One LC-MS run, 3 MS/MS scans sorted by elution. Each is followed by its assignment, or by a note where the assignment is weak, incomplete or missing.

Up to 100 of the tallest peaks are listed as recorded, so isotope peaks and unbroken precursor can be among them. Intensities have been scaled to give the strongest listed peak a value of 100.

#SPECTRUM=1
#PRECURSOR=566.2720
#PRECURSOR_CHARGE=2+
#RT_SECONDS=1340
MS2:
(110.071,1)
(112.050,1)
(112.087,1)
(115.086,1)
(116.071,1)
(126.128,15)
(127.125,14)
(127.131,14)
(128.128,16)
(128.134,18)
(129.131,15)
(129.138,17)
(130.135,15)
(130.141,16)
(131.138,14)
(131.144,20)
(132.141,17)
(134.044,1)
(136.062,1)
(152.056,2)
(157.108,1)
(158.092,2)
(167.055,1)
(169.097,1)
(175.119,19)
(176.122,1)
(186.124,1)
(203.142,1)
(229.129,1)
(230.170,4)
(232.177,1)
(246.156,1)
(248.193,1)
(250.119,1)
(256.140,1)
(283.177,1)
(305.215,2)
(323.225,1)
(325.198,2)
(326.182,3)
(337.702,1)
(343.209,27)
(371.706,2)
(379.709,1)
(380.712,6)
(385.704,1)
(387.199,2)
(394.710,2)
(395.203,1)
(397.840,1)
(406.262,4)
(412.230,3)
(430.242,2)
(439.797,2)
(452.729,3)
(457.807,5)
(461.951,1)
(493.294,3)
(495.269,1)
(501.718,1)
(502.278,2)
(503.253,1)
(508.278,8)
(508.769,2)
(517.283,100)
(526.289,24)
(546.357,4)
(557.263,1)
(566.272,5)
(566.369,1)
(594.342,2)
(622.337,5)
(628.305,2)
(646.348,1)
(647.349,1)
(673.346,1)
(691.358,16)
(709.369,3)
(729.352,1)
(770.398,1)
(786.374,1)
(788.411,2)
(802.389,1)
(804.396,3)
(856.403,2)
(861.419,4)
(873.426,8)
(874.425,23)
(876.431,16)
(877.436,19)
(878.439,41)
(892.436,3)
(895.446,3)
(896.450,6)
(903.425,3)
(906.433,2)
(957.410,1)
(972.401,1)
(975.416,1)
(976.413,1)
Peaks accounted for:
- 175.12: y(1) +R
- 246.16: y(2) +A
- 343.21: y(3) +P
- 406.26: b(1) +(tmtpro)-T
- 493.29: b(2) +S
- 622.34: b(3) +E
- 157.11: y(1)-H2O
- 158.09: y(1)-NH3
- 229.13: y(2)-NH3
- 325.20: y(3)-H2O
- 326.18: y(3)-NH3
- 412.23: y(4)-H3PO4
- 628.31: y(6)-H3PO4
- 691.36: b(4)-H3PO4
- 788.41: b(5)-H3PO4
- 594.34: a(3)
- 517.28: precursor-H3PO4^2+
- 557.26: precursor-H2O^2+
- 566.27: precursor^2+
- 169.10: PA internal
- 112.09: imm R-NH3
- 305.22: tag ion
- 126.13: reporter ion
- 127.13: reporter ion
- 127.13: reporter ion
- 128.13: reporter ion
- 128.13: reporter ion
- 129.13: reporter ion
- 129.14: reporter ion
- 130.14: reporter ion
- 130.14: reporter ion
- 131.14: reporter ion
- 131.14: reporter ion
- 132.14: reporter ion
- 176.12: y(1) M+1
Top candidate: (tmtpro)-TSES(ph)PAR
Match probability: 99%
Calculated mass: 1130.5294 Da
Error: +0.1 ppm
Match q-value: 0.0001

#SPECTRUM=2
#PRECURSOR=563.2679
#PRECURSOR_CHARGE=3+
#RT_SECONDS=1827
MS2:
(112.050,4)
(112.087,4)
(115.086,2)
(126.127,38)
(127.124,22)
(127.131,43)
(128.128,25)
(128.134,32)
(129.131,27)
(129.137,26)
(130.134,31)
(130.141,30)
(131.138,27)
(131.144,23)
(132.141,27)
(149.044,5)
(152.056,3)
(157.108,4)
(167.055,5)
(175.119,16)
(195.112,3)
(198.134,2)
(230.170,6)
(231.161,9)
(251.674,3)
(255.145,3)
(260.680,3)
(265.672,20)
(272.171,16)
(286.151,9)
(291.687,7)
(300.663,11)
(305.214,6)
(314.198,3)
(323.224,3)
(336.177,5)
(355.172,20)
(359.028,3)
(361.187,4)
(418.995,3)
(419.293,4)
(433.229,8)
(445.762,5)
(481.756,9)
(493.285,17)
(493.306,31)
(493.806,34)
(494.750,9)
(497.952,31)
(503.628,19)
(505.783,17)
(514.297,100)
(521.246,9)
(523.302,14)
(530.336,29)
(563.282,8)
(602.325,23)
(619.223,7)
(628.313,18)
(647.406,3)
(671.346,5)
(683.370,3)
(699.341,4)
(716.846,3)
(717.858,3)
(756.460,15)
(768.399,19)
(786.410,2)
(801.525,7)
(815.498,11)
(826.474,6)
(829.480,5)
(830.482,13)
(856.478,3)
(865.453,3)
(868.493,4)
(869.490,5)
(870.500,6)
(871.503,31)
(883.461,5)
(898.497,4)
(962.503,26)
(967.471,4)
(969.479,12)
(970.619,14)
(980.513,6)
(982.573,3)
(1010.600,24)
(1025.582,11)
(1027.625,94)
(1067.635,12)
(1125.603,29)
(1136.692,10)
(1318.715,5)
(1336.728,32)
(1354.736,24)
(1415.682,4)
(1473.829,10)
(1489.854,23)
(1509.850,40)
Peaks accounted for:
- 175.12: y(1) +R
- 602.33: y(5)
- 231.16: b(1)^2+ +(tmtpro)-R
- 628.31: b(2) +S(ph)
- 157.11: y(1)-H2O
- 286.15: y(2)-NH3
- 671.35: y(6)-H3PO4
- 336.18: y(6)-H3PO4^2+
- 768.40: y(7)-H3PO4
- 865.45: y(8)-H3PO4
- 433.23: y(8)-H3PO4^2+
- 962.50: y(9)-H3PO4
- 481.76: y(9)-H3PO4^2+
- 530.34: b(2)-H3PO4
- 265.67: b(2)-H3PO4^2+
- 314.20: b(3)-H3PO4^2+
- 494.75: b(6)-H3PO4^2+
- 112.09: imm R-NH3
- 305.21: tag ion
- 126.13: reporter ion
- 127.12: reporter ion
- 127.13: reporter ion
- 128.13: reporter ion
- 128.13: reporter ion
- 129.13: reporter ion
- 129.14: reporter ion
- 130.13: reporter ion
- 130.14: reporter ion
- 131.14: reporter ion
- 131.14: reporter ion
- 132.14: reporter ion
Top candidate: (tmtpro)-RS(ph)PPPS(ph)PTTQR
Match probability: 99%
Calculated mass: 1686.7816 Da
Error: +0.1 ppm
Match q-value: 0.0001

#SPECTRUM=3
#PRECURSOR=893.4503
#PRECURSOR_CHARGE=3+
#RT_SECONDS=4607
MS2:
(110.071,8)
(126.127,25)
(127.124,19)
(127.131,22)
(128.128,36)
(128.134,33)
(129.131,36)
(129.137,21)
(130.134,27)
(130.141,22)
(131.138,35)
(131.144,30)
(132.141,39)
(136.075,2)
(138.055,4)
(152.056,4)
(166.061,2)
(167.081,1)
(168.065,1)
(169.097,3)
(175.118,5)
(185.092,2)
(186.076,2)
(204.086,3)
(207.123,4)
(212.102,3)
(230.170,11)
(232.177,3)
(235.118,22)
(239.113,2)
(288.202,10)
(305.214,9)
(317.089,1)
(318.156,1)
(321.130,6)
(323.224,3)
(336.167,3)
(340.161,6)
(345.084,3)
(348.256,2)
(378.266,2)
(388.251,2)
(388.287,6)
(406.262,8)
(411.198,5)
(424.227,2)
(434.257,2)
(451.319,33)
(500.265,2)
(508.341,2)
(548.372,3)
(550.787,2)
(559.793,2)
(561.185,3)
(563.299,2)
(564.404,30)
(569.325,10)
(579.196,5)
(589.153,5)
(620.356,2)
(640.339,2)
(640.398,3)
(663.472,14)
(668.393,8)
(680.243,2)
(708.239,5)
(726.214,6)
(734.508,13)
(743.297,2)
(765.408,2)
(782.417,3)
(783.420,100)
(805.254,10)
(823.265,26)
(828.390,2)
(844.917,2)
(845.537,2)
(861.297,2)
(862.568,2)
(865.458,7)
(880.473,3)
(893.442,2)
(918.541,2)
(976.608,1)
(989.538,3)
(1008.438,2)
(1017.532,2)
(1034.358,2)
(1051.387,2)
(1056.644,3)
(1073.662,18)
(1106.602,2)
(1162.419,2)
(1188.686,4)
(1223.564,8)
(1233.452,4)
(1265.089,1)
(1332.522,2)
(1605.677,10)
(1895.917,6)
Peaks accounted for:
- 451.32: y(1) +K(tmtpro)
- 564.40: y(2) +L
- 663.47: y(3) +V
- 734.51: y(4) +A
- 862.57: y(5) +Q
- 976.61: y(6) +N
- 1073.66: y(7) +P
- 1188.69: y(8) +D
- 1895.92: y(13)
- 406.26: b(1) +(tmtpro)-T
- 569.33: b(2) +Y
- 668.39: b(3) +V
- 783.42: b(4) +D
- 880.47: b(5) +P
- 1017.53: b(6) +H
- 559.79: b(7)^2+ +T
- 1605.68: b(10) +Y(ph)ED
- 1008.44: b(14)^2+
- 845.54: y(5)-NH3
- 1056.64: y(7)-NH3
- 765.41: b(4)-H2O
- 500.27: b(6)-H2O^2+
- 550.79: b(7)-H2O^2+
- 378.27: a(1)
- 640.40: a(3)
- 989.54: a(6)
- 207.12: PH-CO internal
- 212.10: PN internal
- 235.12: PH internal
- 239.11: HT internal
- 317.09: TY(ph)-CO internal
- 318.16: PHT-H2O internal
- 336.17: PHT internal
- 340.16: PNQ internal
- 345.08: TY(ph) internal
- 411.20: PNQA internal
- 579.20: PHTY(ph) internal
- 589.15: TY(ph)ED internal
- 708.24: PHTY(ph)E internal
- 823.27: PHTY(ph)ED internal
- 110.07: imm H
- 136.08: imm Y
- 305.21: tag ion
- 126.13: reporter ion
- 127.12: reporter ion
- 127.13: reporter ion
- 128.13: reporter ion
- 128.13: reporter ion
- 129.13: reporter ion
- 129.14: reporter ion
- 130.13: reporter ion
- 130.14: reporter ion
- 131.14: reporter ion
- 131.14: reporter ion
- 132.14: reporter ion
Top candidate: (tmtpro)-TYVDPHTY(ph)EDPNQAVLK(tmtpro)
Match probability: 70%
Could also be: (tmtpro)-TYVDPHT(ph)YEDPNQAVLK(tmtpro) 25%
Too few site-determining ions to place the modification firmly.

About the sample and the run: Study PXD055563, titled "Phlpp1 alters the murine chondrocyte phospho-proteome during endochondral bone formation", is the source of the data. In terms of species, the sample is from Mus musculus. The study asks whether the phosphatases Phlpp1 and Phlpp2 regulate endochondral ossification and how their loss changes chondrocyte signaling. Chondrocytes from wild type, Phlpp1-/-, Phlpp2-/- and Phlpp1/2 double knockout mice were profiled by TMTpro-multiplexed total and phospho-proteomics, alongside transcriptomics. Experimental condition: material: chondrocytes; extract: phosphopeptide enriched (Fe-NTA); fraction: 05. The peptides come from proteins digested with trypsin. Instrument: Orbitrap Fusion Lumos.